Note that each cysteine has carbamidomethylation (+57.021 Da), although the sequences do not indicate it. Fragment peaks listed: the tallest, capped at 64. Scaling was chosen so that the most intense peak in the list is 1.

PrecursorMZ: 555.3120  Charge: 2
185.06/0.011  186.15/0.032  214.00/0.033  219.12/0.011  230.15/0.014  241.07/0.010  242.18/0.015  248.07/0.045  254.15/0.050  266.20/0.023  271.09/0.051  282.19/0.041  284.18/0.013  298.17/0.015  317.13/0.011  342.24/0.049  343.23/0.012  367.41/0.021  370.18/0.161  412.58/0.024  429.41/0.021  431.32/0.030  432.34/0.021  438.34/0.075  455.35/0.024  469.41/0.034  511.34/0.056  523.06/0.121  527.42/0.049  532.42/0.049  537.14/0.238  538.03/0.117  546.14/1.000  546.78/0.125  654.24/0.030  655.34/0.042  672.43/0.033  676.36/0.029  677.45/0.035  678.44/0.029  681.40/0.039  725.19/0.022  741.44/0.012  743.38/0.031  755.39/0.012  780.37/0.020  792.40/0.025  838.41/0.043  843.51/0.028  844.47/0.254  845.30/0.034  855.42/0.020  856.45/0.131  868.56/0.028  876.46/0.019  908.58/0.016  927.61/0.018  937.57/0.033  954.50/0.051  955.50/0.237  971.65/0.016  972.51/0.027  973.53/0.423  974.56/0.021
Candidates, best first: {"K(+8)EYNEALVK(+8)": "very strong, 99%"}
Calculated monoisotopic mass: 1108.6099 Da; Error: -0.4 ppm; Backbone bonds with an ion: 7 of 8; Neutral mass: 1108.609 Da
Annotated peaks: b2-H2O 248.07; y2 254.15; b2 266.20; y3 367.41; y4 438.34; precursor-H2O^2+ 546.14; b5-H2O 654.24; b5-NH3 655.34; b5 672.43; y6 681.40; b6 743.38; b7-H2O 838.41; y7 844.47; y7 isotope 845.30; b7 856.45; b8-H2O 937.57; b8 955.50; y8 973.53; y8 isotope 974.56

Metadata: The sample under study is from Staphylococcus aureus subsp. aureus str. Newman. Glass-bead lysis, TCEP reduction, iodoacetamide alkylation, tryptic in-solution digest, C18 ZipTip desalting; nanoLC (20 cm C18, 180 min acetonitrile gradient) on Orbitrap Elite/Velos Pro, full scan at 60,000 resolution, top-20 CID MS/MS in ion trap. Conditions of this sample: strain: Newman; material: cells; medium: chemically defined medium without methionine; treatment: methionine addition after methionine deprivation; dose: 10 mM methionine. Protease: trypsin. Fragment tolerance: 0.5 m/z.